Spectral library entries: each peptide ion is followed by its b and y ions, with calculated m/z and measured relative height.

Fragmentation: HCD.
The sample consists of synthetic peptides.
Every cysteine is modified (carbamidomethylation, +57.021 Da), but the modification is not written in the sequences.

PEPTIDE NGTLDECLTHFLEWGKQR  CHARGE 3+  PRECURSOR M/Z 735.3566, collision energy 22
m=172.072 h=10.0 (b2)
m=175.119 h=3.0 (y1)
m=273.119 h=18.2 (b3)
m=337.690 h=1.2 (y5²⁺)
m=386.203 h=3.6 (b4)
m=402.212 h=0.9 (y6²⁺)
m=488.294 h=1.2 (y4)
m=501.230 h=3.1 (b5)
m=532.288 h=2.7 (y8²⁺)
m=600.817 h=3.9 (y9²⁺)
m=651.341 h=3.8 (y10²⁺)
m=674.373 h=1.6 (y5)
m=707.883 h=5.5 (y11²⁺)
m=787.898 h=14.8 (y12²⁺)
m=803.416 h=3.3 (y6)
m=852.420 h=24.8 (y13²⁺)
m=909.933 h=77.6 (y14²⁺)
m=916.500 h=1.0 (y7)
m=966.475 h=100.0 (y15²⁺)
m=1016.999 h=24.2 (y16²⁺)
m=1045.510 h=7.0 (y17²⁺)

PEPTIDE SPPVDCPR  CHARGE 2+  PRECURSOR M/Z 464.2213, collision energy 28
m=175.119 h=0.4 (y1)
m=185.092 h=28.6 (b2)
m=272.172 h=1.3 (y2)
m=282.145 h=2.6 (b3)
m=372.179 h=21.9 (y6²⁺)
m=381.213 h=1.1 (b4)
m=420.705 h=35.3 (y7²⁺)
m=432.202 h=6.9 (y3)
m=496.240 h=0.6 (b5)
m=547.229 h=8.2 (y4)
m=646.298 h=8.7 (y5)
m=656.271 h=0.3 (b6)
m=743.350 h=100.0 (y6)
m=840.403 h=0.4 (y7)

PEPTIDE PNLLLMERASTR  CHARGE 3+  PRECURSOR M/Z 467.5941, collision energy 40
m=175.119 h=66.4 (y1)
m=212.103 h=75.5 (b2)
m=276.167 h=7.1 (y2)
m=295.672 h=20.7 (y5²⁺)
m=325.187 h=22.1 (b3)
m=360.193 h=7.3 (y6²⁺)
m=363.199 h=8.6 (y3)
m=425.714 h=29.3 (y7²⁺)
m=434.236 h=15.7 (y4)
m=482.256 h=76.5 (y8²⁺)
m=538.798 h=65.5 (y9²⁺)
m=590.337 h=3.7 (y5)
m=595.340 h=63.2 (y10²⁺)
m=652.361 h=100.0 (y11²⁺)
m=850.420 h=4.3 (y7)
m=963.504 h=3.7 (y8)

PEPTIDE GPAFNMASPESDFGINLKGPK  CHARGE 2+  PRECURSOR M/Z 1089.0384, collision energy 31
m=147.113 h=2.5 (y1)
m=155.081 h=20.5 (b2)
m=226.119 h=37.2 (b3)
m=244.166 h=7.5 (y2)
m=301.187 h=55.3 (y3)
m=373.187 h=14.1 (b4)
m=429.282 h=20.6 (y4)
m=487.230 h=13.1 (b5)
m=542.366 h=13.5 (y5)
m=618.270 h=18.0 (b6)
m=656.409 h=34.1 (y6)
m=689.308 h=17.2 (b7)
m=701.372 h=11.1 (y13²⁺)
m=744.888 h=7.9 (y14²⁺)
m=769.493 h=3.2 (y7)
m=776.340 h=27.4 (b8)
m=826.515 h=16.1 (y8)
m=845.927 h=2.6 (y16²⁺)
m=902.949 h=7.1 (y17²⁺)
m=967.459 h=2.7 (b19²⁺)
m=973.583 h=39.3 (y9)
m=976.483 h=3.9 (y18²⁺)
m=1088.610 h=11.2 (y10)
m=1175.642 h=17.4 (y11)
m=1304.684 h=5.5 (y12)
m=1401.737 h=100.0 (y13)
m=1488.769 h=56.6 (y14)
m=1559.806 h=23.4 (y15)
m=1690.847 h=6.8 (y16)
m=1804.890 h=3.2 (y17)

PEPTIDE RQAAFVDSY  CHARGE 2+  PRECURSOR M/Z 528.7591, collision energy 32
m=182.081 h=100.0 (y1)
m=214.124 h=1.6 (b4²⁺)
m=269.113 h=65.2 (y2)
m=285.167 h=3.1 (b2)
m=287.658 h=2.3 (b5²⁺)
m=337.193 h=2.8 (b6²⁺)
m=356.204 h=7.4 (b3)
m=384.140 h=4.5 (y3)
m=394.706 h=1.0 (b7²⁺)
m=427.241 h=33.9 (b4)
m=438.222 h=1.2 (b8²⁺)
m=483.209 h=0.7 (y4)
m=574.310 h=84.8 (b5)
m=630.277 h=0.3 (y5)
m=673.378 h=43.9 (b6)
m=788.405 h=87.2 (b7)
m=875.437 h=23.2 (b8)

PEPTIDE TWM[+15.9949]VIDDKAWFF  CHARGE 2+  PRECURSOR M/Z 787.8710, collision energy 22
m=166.086 h=13.4 (y1)
m=288.134 h=39.7 (b2)
m=313.155 h=100.0 (y2)
m=435.170 h=27.6 (b3)
m=499.234 h=6.5 (y3)
m=534.238 h=32.5 (b4)
m=538.758 h=1.4 (b9²⁺)
m=570.271 h=1.5 (y4)
m=631.797 h=25.8 (b10²⁺)
m=644.308 h=22.9 (y10²⁺)
m=647.322 h=23.2 (b5)
m=698.366 h=3.7 (y5)
m=705.332 h=54.8 (b11²⁺)
m=737.347 h=3.4 (y11²⁺)
m=762.349 h=4.8 (b6)
m=813.393 h=8.7 (y6)
m=877.376 h=6.3 (b7)
m=928.420 h=33.3 (y7)
m=1005.471 h=3.0 (b8)
m=1041.504 h=37.2 (y8)
m=1076.508 h=23.1 (b9)
m=1140.572 h=27.9 (y9)
m=1262.587 h=74.3 (b10)
m=1287.608 h=31.1 (y10)
m=1409.656 h=5.1 (b11)

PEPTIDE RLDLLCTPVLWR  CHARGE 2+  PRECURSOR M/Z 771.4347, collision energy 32
m=175.119 h=62.0 (y1)
m=270.192 h=8.4 (b2)
m=361.198 h=7.6 (y2)
m=385.219 h=100.0 (b3)
m=386.229 h=10.7 (y6²⁺)
m=436.737 h=2.2 (b7²⁺)
m=474.282 h=4.2 (y3)
m=485.263 h=1.8 (b8²⁺)
m=498.303 h=7.5 (b4)
m=522.787 h=4.6 (y8²⁺)
m=534.797 h=3.4 (b9²⁺)
m=591.339 h=1.2 (b10²⁺)
m=611.388 h=7.8 (b5)
m=670.404 h=11.4 (y5)
m=684.379 h=3.4 (b11²⁺)
m=872.466 h=14.2 (b7)
m=931.482 h=12.1 (y7)
m=1044.566 h=11.7 (y8)
m=1068.587 h=20.4 (b9)
m=1157.650 h=62.2 (y9)
m=1181.671 h=26.0 (b10)
m=1272.677 h=10.6 (y10)
m=1367.750 h=15.0 (b11)
m=1385.761 h=12.0 (y11)

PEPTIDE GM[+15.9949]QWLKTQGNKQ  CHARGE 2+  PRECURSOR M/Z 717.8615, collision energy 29
m=147.076 h=53.3 (y1)
m=205.064 h=62.6 (b2)
m=275.171 h=66.2 (y2)
m=333.123 h=93.3 (b3)
m=389.214 h=12.4 (y3)
m=446.236 h=36.5 (y4)
m=519.202 h=57.9 (b4)
m=551.804 h=14.0 (y9²⁺)
m=574.294 h=16.3 (y5)
m=580.779 h=2.6 (b10²⁺)
m=615.833 h=43.9 (y10²⁺)
m=632.286 h=44.5 (b5)
m=644.827 h=13.6 (b11²⁺)
m=675.342 h=68.9 (y6)
m=689.351 h=6.3 (y11²⁺)
m=760.381 h=5.6 (b6)
m=803.437 h=100.0 (y7)
m=861.429 h=15.6 (b7)
m=916.521 h=78.0 (y8)
m=989.487 h=18.6 (b8)
m=1046.509 h=10.0 (b9)
m=1102.600 h=50.1 (y9)
m=1160.552 h=31.0 (b10)
m=1230.659 h=17.6 (y10)
m=1288.647 h=9.2 (b11)

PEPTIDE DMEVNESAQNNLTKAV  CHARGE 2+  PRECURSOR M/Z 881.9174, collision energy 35
m=118.086 h=8.7 (y1)
m=189.123 h=4.0 (y2)
m=247.075 h=90.6 (b2)
m=317.218 h=30.3 (y3)
m=376.117 h=100.0 (b3)
m=418.266 h=16.0 (y4)
m=475.186 h=9.5 (b4)
m=531.350 h=4.9 (y5)
m=645.393 h=7.2 (y6)
m=718.271 h=5.0 (b6)
m=759.436 h=6.1 (y7)
m=887.495 h=8.5 (y8)
m=958.532 h=12.0 (y9)
m=1045.564 h=14.0 (y10)
m=1174.606 h=4.7 (y11)
m=1288.649 h=12.2 (y12)

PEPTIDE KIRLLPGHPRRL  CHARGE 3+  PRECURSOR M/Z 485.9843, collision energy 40
m=132.102 h=29.7 (y1)
m=242.186 h=8.0 (b2)
m=271.182 h=28.6 (y4²⁺)
m=288.203 h=14.4 (y2)
m=312.731 h=7.9 (b5²⁺)
m=339.712 h=7.6 (y5²⁺)
m=361.258 h=4.4 (b6²⁺)
m=398.287 h=13.5 (b3)
m=416.749 h=26.2 (y7²⁺)
m=444.304 h=100.0 (y3)
m=458.298 h=25.0 (b8²⁺)
m=473.291 h=35.9 (y8²⁺)
m=511.371 h=10.3 (b4)
m=529.833 h=27.4 (y9²⁺)
m=541.357 h=12.3 (y4)
m=584.875 h=6.0 (b10²⁺)
m=624.456 h=33.0 (b5)
m=778.530 h=63.8 (b7)
m=832.490 h=14.4 (y7)
m=915.589 h=7.6 (b8)